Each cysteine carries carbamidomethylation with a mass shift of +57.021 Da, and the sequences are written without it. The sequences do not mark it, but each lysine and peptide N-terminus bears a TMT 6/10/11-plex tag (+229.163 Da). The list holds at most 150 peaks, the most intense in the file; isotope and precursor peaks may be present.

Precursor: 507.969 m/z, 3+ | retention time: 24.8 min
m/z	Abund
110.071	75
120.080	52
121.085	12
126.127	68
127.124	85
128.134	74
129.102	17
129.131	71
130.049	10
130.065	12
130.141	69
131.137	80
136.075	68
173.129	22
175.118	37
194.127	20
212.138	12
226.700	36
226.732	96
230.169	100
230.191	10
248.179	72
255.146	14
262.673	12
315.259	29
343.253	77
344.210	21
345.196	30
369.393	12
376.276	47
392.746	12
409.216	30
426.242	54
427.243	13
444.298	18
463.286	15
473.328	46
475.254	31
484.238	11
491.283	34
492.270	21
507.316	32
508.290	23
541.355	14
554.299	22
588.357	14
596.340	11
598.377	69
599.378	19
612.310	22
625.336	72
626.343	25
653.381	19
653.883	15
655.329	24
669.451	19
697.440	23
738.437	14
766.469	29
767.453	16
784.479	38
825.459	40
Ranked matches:
1. IPTGVSIAQPGPR: 99%
Intensity explained: 56%
Backbone bonds with an ion: 9 of 12
Marked peaks: 126.127 [reporter], 127.124 [reporter], 128.134 [reporter], 129.131 [reporter], 130.141 [reporter], 131.137 [reporter], 175.118 [y1], 230.169 [intact tag], 255.146 [y2-NH3], 315.259 [a1], 343.253 [b1], 409.216 [y4-NH3], 426.242 [y4], 427.243 [y4 13C], 491.283 [y10++], 541.355 [b3], 554.299 [y5], 598.377 [b4], 599.378 [b4 13C], 625.336 [y6], 626.343 [y6 13C], 669.451 [a5], 697.440 [b5], 738.437 [y7], 766.469 [b6-H2O], 784.479 [b6], 825.459 [y8]

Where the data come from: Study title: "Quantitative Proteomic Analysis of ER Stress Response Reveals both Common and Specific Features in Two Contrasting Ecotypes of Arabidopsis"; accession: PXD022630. organism=Arabidopsis thaliana. Sample details: material: whole seedlings. Proteins were proteolysed with trypsin. The instrument in this experiment was Q Exactive; ions were fragmented by HCD.